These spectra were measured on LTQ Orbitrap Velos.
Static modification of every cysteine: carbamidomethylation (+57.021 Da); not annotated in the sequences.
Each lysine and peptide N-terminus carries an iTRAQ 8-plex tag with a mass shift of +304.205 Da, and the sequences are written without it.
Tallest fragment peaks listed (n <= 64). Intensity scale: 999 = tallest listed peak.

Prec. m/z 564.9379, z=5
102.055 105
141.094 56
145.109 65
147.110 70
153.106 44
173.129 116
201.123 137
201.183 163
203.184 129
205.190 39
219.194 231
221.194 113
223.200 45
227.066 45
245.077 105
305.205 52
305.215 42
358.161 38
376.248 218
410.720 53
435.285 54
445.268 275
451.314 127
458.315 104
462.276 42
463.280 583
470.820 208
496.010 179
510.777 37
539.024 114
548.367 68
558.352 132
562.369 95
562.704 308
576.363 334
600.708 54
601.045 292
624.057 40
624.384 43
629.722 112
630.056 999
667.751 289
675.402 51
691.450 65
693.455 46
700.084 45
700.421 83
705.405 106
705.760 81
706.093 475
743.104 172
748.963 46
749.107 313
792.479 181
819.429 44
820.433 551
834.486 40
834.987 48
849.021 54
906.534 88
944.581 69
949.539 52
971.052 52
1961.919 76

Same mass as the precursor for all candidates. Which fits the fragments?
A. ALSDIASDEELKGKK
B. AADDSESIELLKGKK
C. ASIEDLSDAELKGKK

Answer C: ASIEDLSDAELKGKK. Matched b and y ions: 8 for A, 5 for B and 17 for C.

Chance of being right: 99%
Assignments: E immonium = 102.055, internal SI-CO = 173.129, internal SI = 201.123, internal ED-H2O = 227.066, internal ED = 245.077, tag ion = 305.215, internal IED = 358.161, b1 = 376.248, a2 = 435.285, b2-H2O = 445.268, y1 = 451.314, y4^3 = 458.315, b2 = 463.280, y3^2 = 470.820, y5^3 = 496.010, y6^3 = 539.024, a3 = 548.367, b3-H2O = 558.352, y7^3 = 562.704, b3 = 576.363, y8^3 = 601.045, y9^3 = 630.056, y10^3 = 667.751, b4 = 705.405, y11^3 = 706.093, y12^3 = 749.107, b5 = 820.433, y9^2 = 944.581